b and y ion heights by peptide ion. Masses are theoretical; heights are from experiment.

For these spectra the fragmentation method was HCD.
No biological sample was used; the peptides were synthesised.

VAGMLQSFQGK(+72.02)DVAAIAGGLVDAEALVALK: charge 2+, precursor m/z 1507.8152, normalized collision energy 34
147.113 688 y1
228.134 706 b3
260.197 308 y2
331.234 494 y3
430.302 478 y4
543.386 377 y5
814.503 417 y8
1255.726 999 y13
1326.763 911 y14

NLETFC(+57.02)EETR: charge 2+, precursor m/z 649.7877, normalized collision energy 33
175.119 94 y1
228.134 331 b2
276.167 181 y2
347.645 20 y5 2+
357.177 176 b3
405.209 89 y3
421.179 20 y6 2+
458.225 21 b4
534.252 117 y4
694.282 349 y5
841.351 390 y6
942.399 843 y7
1071.441 999 y8
1184.525 20 y9

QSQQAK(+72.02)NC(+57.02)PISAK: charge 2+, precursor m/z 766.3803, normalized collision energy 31
147.113 735 y1
216.098 353 b2
218.150 450 y2
305.182 999 y3
344.156 478 b3
372.188 23 b6 2+
418.266 31 y4
472.215 98 b4
515.319 971 y5
543.252 195 b5
657.809 86 b11 2+
743.368 26 b6
1017.442 16 b8

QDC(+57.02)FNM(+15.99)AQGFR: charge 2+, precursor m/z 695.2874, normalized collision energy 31
175.119 999 y1
244.093 289 b2
322.187 63 y2
363.174 48 y6 2+
379.209 830 y3
493.729 38 y8 2+
507.267 305 y4
578.305 305 y5
725.340 316 y6
839.383 458 y7
986.451 143 y8

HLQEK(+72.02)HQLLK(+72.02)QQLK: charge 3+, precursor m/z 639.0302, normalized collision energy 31
147.113 999 y1
251.150 388 b2
260.197 124 y2
358.719 44 y5 2+
379.209 116 b3
388.255 58 y3
423.217 243 b6 2+
487.246 911 b7 2+
508.251 289 b4
516.314 71 y4
543.788 326 b8 2+
600.330 113 b9 2+
604.362 174 y9 2+
700.388 285 b10 2+
708.367 151 b5
764.418 57 b11 2+
828.447 269 b12 2+
829.514 203 y6
832.970 148 y12 2+
845.426 208 b6
889.512 128 y13 2+
942.598 198 y7
973.485 42 b7
1070.657 43 y8
1086.569 26 b8
1207.716 42 y9
1527.828 13 b11

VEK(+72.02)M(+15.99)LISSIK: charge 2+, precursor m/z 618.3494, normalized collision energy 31
147.113 999 y1
229.118 901 b2
260.197 258 y2
274.176 9 y5 2+
347.229 172 y3
404.236 76 y7 2+
429.234 513 b3
434.261 924 y4
504.294 599 y8 2+
547.345 397 y5
576.270 125 b4
660.429 459 y6
689.354 86 b5
802.438 11 b6
807.464 779 y7
889.470 44 b7
976.502 11 b8
1007.581 648 y8
1136.623 147 y9

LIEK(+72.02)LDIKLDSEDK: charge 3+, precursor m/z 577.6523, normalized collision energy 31
147.113 694 y1
227.175 392 b2
262.140 420 y2
297.124 13 y5 2+
356.218 26 b3
417.714 27 y7 2+
474.256 225 y8 2+
478.214 274 y4
531.769 100 y9 2+
556.334 69 b4
588.311 131 y10 2+
593.241 111 y5
669.418 8 b5
688.369 517 y11 2+
706.325 276 y6
752.891 999 y12 2+
784.445 6 b6
792.922 51 b13 2+
809.433 282 y13 2+
834.420 125 y7
947.504 158 y8
1025.624 22 b8
1062.531 294 y9
1175.615 154 y10
1375.731 9 y11

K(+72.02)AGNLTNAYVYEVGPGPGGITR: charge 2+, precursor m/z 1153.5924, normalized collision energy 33
175.119 294 y1
272.160 208 b2
276.167 179 y2
329.182 270 b3
443.225 263 b4
446.272 72 y4
556.309 239 b5
600.346 122 y6
657.357 91 b6
657.368 91 y7
754.421 372 y8
811.442 999 y9
825.412 127 b15 2+
825.418 127 y16 2+
842.437 136 b8
910.510 275 y10
1039.553 286 y11
1202.616 665 y12
1301.685 382 y13
1464.748 308 y14
1535.785 131 y15
1649.817 173 b15
1649.828 173 y16
1750.876 242 y17

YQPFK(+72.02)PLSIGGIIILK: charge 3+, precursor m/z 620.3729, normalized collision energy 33
147.113 367 y1
260.197 210 y2
292.129 661 b2
368.687 118 b5 2+
373.281 184 y3
486.365 110 y4
656.471 130 y6
713.492 999 y7
736.366 533 b5
826.576 287 y8
833.419 97 b6
913.608 527 y9
1026.692 93 y10
1123.745 361 y11

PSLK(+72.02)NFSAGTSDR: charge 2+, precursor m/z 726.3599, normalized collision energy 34
175.119 999 y1
185.092 280 b2
290.146 102 y2
298.176 133 b3
347.162 879 y7 2+
377.178 50 y3
498.292 170 b4
535.247 116 y5
606.284 253 y6
693.316 454 y7
840.385 288 y8
954.428 706 y9
1154.544 332 y10
1267.628 172 y11
1354.660 241 y12

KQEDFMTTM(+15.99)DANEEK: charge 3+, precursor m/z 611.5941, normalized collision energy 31
147.113 831 y1
203.103 784 y3 2+
251.119 65 b4 2+
260.124 182 y4 2+
276.155 238 y2
295.643 187 y5 2+
386.203 166 b3
426.674 122 y7 2+
440.697 52 b7 2+
477.198 192 y8 2+
501.230 668 b4
519.241 484 y4
527.721 437 y9 2+
590.278 829 y5
648.299 874 b5
657.771 200 b11 2+
705.305 605 y6
779.339 999 b6
852.340 735 y7
953.388 290 y8
1054.436 23 y9
1185.476 32 y10